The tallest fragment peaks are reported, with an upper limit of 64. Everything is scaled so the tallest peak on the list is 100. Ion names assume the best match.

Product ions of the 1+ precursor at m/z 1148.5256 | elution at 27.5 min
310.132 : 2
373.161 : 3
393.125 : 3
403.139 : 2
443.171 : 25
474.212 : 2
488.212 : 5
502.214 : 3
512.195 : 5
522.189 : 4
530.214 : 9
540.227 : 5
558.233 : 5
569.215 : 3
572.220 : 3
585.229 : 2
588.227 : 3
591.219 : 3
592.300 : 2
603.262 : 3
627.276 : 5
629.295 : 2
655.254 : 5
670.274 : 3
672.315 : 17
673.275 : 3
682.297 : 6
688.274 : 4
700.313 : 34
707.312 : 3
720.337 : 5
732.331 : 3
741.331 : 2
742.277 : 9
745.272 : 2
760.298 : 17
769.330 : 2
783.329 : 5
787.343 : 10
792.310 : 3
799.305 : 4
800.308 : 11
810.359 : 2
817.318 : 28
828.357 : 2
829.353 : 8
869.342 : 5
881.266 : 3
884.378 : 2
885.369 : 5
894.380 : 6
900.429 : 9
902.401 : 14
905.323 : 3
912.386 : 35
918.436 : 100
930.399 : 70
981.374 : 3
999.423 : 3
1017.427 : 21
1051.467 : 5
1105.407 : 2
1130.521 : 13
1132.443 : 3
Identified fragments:
m/z 720.337: y7
m/z 918.436: y9 +PT
m/z 558.233: b5
m/z 673.275: b6 +D
m/z 760.298: b7 +S
m/z 817.318: b8 +G
m/z 930.399: b9 +I
m/z 1017.427: b10 +S
m/z 900.429: y9-H2O
m/z 540.227: b5-H2O
m/z 655.254: b6-H2O
m/z 742.277: b7-H2O
m/z 799.305: b8-H2O
m/z 912.386: b9-H2O
m/z 999.423: b10-H2O
m/z 902.401: a9
m/z 1130.521: p-H2O
m/z 443.171: PTED internal
m/z 530.214: PTEDS internal
Likeliest peptide: TEPTEDSGISL - 99%
Elemental formula: C47H77N11O22
Precursor mass error: -5.3 ppm
Bonds covered: 8 of 10
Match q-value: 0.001
Source protein: General transcription factor II-I (GTF2I, P78347)
Protein positions: 222-232
Taxon: Homo sapiens
Stretches of unproven order: T1-E2, P3-T4

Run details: The sample material stems from Homo sapiens. Recorded for this sample: material: pleural effusion cells; clinical group: epithelioid malignant pleural mesothelioma; extract: HLA class I peptides (W6/32 immunoprecipitation). Enzyme: none (no digestion step). Instrument | Bruker Daltonics timsTOF series.